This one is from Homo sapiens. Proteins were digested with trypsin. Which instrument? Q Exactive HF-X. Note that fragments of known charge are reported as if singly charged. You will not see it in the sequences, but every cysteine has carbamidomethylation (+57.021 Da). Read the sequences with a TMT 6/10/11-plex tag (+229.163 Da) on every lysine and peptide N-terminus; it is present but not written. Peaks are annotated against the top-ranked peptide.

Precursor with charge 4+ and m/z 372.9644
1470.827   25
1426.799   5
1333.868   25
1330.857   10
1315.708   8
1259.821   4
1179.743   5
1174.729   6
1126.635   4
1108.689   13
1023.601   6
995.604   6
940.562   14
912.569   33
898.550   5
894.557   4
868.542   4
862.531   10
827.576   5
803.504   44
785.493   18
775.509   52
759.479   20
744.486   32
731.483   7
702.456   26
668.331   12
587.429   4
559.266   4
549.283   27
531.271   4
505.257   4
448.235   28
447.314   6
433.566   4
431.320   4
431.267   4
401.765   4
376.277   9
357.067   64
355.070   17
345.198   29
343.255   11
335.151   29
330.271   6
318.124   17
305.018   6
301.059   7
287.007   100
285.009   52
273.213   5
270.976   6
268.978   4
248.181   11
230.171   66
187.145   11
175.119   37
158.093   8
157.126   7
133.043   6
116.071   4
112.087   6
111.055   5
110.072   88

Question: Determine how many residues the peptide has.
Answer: 8 amino acid residues.

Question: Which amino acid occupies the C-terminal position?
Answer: R, arginine.

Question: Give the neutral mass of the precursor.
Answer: 1487.828 Da = 4 × (m/z − 1.00728).

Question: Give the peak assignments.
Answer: 175.119: y1+ +R, 335.151: y2+ +C, 448.235: y3+ +L, 549.283: y4+ +T, 345.198: b1+ +N[Deamidated], 702.456: b2+ +K, 803.504: b3+ +T, 940.562: b4+ +H, 158.093: y1-NH3+, 318.124: y2-NH3+, 531.271: y4-H2O+, 668.331: y5-H2O+, 1126.635: y7-H2O+, 785.493: b3-H2O+, 1023.601: b5-H2O+, 775.509: a3+, 912.569: a4+, 110.072: imm. H, 112.087: imm. R-NH3, 133.043: imm. C(cam), 230.171: intact tag

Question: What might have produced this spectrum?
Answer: N[Deamidated]KTHTLCR
Confidence in the match: secure

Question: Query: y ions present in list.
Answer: y1, y2, y3 and y4.